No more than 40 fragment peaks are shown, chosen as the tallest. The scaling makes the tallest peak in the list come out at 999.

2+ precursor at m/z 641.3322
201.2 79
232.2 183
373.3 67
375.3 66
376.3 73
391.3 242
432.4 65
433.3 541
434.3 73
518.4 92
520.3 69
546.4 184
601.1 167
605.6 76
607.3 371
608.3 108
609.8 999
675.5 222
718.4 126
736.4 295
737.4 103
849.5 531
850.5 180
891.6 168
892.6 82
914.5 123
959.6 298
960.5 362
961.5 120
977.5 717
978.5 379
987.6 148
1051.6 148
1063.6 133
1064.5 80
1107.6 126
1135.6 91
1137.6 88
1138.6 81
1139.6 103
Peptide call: (itraq8)-QIESESER
Posterior probability: 0.99
Elemental formula: C45[13C]7H88N15[15N]O21
Mass error: -1.3 ppm
Intensity explained: 48%
Protein: Mitogen-activated protein kinase kinase kinase 7 (Map3k7, P0C8E4)
Location: 64-71
Observed mass: 1280.650 Da
Fragment ions: y(3) (391.3) | y(4) (520.3) | y(5) (607.3) | y(6) (736.4) | y(7) (849.5) | b(1) (433.3) | b(2) (546.4) | b(3) (675.5) | b(5) (891.6) | b(7) (1107.6) | y(3)-H2O (373.3) | y(6)-H2O (718.4) | b(6)-H2O (960.5) | a(2) (518.4) | b(1) isotope (434.3) | y(5) isotope (608.3) | y(6) isotope (737.4) | y(7) isotope (850.5) | b(5) isotope (892.6)

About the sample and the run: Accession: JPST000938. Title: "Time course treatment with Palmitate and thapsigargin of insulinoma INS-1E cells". The sample was obtained from Rattus rattus. Conditions of this sample: material: INS-1E insulinoma cells; strain: INS-1E. Proteolysis was carried out with trypsin. Precursors were fragmented using CID; instrument: LTQ Orbitrap Velos. Fragment masses are of low resolution, good to about 0.5 m/z.